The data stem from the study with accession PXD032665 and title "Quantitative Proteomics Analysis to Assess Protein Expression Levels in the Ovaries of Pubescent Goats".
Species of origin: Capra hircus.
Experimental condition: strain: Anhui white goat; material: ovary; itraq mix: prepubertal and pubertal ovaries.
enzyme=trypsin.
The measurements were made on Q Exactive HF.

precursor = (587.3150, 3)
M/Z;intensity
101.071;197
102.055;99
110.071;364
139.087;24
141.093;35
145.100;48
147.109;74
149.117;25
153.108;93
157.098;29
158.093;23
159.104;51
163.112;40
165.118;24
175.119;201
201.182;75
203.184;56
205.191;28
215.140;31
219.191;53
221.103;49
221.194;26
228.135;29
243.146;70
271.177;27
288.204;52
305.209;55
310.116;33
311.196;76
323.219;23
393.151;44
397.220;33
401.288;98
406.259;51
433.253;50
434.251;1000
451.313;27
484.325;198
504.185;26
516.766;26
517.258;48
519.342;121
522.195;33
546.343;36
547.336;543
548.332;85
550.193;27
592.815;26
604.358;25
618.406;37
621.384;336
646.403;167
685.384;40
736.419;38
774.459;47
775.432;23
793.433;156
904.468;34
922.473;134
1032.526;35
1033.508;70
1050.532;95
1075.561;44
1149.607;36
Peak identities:
| m/z | ion |
|---|---|
| 175.119 | y1 |
| 288.204 | y2 |
| 401.288 | y3 |
| 548.332 | y4 |
| 685.384 | y5 |
| 434.251 | b1 |
| 547.336 | b2 |
| 646.403 | b3 |
| 774.459 | b4 |
| 1075.561 | b7 |
| 158.093 | y1-17 |
| 271.177 | y2-17 |
| 484.325 | y4-64 |
| 621.384 | y5-64 |
| 793.433 | y7-64 |
| 922.473 | y8-64 |
| 1050.532 | y9-64 |
| 1149.607 | y10-64 |
| 406.259 | a1 |
| 519.342 | a2 |
| 618.406 | a3 |
| 228.135 | int VQ |
| 310.116 | int GDH |
| 101.071 | immonium Q |
| 102.055 | immonium E |
| 110.071 | immonium H |
Leading candidate: [iTRAQ8plex]-EIVQEGDHM[Oxidation]IIR, very high, 99%
Modified residues: an iTRAQ 8-plex tag on the N-terminus and oxidation on M9 | Calculated mass: 1758.9241 Da | Explained intensity: 73% | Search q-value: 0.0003 | Residues whose order the peaks leave open: E5-D7